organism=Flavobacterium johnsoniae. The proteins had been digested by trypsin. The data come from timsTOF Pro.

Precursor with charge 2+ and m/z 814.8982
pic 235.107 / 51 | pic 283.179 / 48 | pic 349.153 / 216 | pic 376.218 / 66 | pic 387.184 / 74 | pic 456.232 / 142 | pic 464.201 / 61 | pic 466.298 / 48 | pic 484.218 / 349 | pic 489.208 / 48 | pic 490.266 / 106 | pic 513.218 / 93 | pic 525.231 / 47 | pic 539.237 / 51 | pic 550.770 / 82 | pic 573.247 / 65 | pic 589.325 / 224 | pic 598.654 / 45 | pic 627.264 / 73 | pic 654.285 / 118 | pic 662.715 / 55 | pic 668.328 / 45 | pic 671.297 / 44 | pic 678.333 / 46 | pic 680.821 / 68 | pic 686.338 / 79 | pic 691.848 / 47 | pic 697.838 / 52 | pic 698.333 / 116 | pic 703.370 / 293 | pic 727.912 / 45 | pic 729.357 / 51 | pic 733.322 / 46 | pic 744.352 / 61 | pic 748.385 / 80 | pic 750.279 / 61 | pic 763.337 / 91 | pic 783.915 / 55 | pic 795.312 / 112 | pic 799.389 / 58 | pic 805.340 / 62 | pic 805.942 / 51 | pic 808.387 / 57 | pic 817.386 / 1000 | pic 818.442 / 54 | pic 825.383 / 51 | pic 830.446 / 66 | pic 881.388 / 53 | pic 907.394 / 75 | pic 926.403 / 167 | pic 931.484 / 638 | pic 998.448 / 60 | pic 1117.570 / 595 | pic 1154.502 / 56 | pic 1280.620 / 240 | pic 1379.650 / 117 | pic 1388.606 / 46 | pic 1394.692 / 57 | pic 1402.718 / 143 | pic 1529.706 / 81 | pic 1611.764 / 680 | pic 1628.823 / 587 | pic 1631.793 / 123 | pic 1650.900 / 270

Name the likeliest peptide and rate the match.
YANYWDLNVNQTK
P(correct): 90%

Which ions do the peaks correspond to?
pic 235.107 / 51 b2 | pic 283.179 / 48 unassigned | pic 349.153 / 216 b3 | pic 376.218 / 66 y3 | pic 387.184 / 74 unassigned | pic 456.232 / 142 unassigned | pic 464.201 / 61 unassigned | pic 466.298 / 48 unassigned | pic 484.218 / 349 unassigned | pic 489.208 / 48 unassigned | pic 490.266 / 106 y4 | pic 513.218 / 93 unassigned | pic 525.231 / 47 unassigned | pic 539.237 / 51 unassigned | pic 550.770 / 82 y9-NH3++ | pic 573.247 / 65 unassigned | pic 589.325 / 224 y5 | pic 598.654 / 45 unassigned | pic 627.264 / 73 unassigned | pic 654.285 / 118 unassigned | pic 662.715 / 55 unassigned | pic 668.328 / 45 unassigned | pic 671.297 / 44 unassigned | pic 678.333 / 46 unassigned | pic 680.821 / 68 unassigned | pic 686.338 / 79 y6-NH3 | pic 691.848 / 47 unassigned | pic 697.838 / 52 y11++ | pic 698.333 / 116 unassigned | pic 703.370 / 293 y6 | pic 727.912 / 45 unassigned | pic 729.357 / 51 unassigned | pic 733.322 / 46 unassigned | pic 744.352 / 61 unassigned | pic 748.385 / 80 unassigned | pic 750.279 / 61 unassigned | pic 763.337 / 91 unassigned | pic 783.915 / 55 unassigned | pic 795.312 / 112 b6-H2O | pic 799.389 / 58 unassigned | pic 805.340 / 62 unassigned | pic 805.942 / 51 unassigned | pic 808.387 / 57 unassigned | pic 817.386 / 1000 unassigned | pic 818.442 / 54 unassigned | pic 825.383 / 51 unassigned | pic 830.446 / 66 unassigned | pic 881.388 / 53 unassigned | pic 907.394 / 75 unassigned | pic 926.403 / 167 b7 | pic 931.484 / 638 y8 | pic 998.448 / 60 unassigned | pic 1117.570 / 595 y9 | pic 1154.502 / 56 unassigned | pic 1280.620 / 240 y10 | pic 1379.650 / 117 unassigned | pic 1388.606 / 46 unassigned | pic 1394.692 / 57 y11 | pic 1402.718 / 143 unassigned | pic 1529.706 / 81 unassigned | pic 1611.764 / 680 unassigned | pic 1628.823 / 587 unassigned | pic 1631.793 / 123 unassigned | pic 1650.900 / 270 unassigned

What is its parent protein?
Glycoamylase-like domain-containing protein (SAMN05444388_10452, A0A1M5M569), residues 298 to 310; the same sequence is also encoded elsewhere (other genes: 1).

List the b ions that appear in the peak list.
b2, b3 and b7.